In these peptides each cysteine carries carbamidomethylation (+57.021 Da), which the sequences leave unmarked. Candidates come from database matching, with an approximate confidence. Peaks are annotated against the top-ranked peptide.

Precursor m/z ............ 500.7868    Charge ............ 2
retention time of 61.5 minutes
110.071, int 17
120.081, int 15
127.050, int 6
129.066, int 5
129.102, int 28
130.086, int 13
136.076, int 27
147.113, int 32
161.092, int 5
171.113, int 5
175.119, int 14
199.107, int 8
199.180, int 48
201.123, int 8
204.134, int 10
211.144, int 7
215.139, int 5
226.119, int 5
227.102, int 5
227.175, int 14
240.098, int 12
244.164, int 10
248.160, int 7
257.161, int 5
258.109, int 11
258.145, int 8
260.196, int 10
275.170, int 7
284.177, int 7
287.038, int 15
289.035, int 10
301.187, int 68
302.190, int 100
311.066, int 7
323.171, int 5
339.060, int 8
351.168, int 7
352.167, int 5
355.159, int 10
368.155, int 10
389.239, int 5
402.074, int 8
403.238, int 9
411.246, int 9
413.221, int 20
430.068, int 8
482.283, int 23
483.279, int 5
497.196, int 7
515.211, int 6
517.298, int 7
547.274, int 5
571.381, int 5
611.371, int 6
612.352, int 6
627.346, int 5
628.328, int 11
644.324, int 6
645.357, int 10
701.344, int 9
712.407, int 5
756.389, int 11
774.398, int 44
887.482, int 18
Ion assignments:
y1-H2O+	129.102
y1-NH3+	130.086
y1+	147.113
a2+	199.180
b2+	227.175
y2+	260.196
y3+	389.239
int(EQQE)	515.211
y4+	517.298
y5-H2O+	627.346
y5-NH3+	628.328
y5+	645.357
y6-H2O+	756.389
y6+	774.398
y7+	887.482
Best hit: LLEQQELK
Confidence in the match: 0.99
PTMs: none; Molecular formula: C44H77N11O15; Mass error: -1.0 ppm; Matched intensity: 31%; Bond coverage: 7 of 7; Protein's organism: Mus musculus; Neutral mass: 999.559 Da; Stretches of unproven order: none

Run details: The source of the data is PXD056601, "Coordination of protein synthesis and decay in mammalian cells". Sample species: Mus musculus. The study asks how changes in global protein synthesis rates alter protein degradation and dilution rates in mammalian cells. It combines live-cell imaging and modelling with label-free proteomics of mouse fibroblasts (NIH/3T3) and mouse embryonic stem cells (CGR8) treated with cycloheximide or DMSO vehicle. Digestion enzyme: trypsin. The peptide ions were fragmented by HCD; the mass spectrometer was Orbitrap Exploris 480.